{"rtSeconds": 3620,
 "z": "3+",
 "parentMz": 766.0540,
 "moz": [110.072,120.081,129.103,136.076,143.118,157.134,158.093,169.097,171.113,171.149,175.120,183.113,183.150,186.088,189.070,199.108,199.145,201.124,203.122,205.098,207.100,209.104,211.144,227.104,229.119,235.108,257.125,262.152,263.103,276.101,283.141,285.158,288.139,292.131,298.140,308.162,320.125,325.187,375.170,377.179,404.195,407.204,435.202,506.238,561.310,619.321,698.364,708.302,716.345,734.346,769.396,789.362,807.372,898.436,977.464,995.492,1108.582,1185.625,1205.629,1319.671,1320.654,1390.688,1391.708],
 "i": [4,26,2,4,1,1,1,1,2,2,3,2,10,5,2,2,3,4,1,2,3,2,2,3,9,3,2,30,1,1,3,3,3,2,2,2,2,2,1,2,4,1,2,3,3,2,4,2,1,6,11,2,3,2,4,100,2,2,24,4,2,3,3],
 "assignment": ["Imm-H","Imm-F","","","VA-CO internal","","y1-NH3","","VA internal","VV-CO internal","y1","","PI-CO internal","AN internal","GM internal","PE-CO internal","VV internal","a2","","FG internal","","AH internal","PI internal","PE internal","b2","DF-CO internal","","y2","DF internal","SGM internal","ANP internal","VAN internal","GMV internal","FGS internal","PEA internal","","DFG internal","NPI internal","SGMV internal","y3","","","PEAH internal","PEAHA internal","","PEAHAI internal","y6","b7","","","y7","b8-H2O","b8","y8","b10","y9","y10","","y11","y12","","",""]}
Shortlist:
- LDFGSGMVVANPIPEAHAIDSR (very strong)
PTMs: none | Elemental formula: C100H158N28O32S | Explained intensity: 87% | Backbone bonds with an ion: 13 of 21 | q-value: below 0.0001 | Source protein: Pseudouridine-5'-phosphate glycosidase (yeiN, A0A0B7GQT0)

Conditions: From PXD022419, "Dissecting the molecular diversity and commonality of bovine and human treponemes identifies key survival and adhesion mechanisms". Recorded for this sample: material: cell pellet. Cleaved with trypsin. Spectrometer: Q Exactive.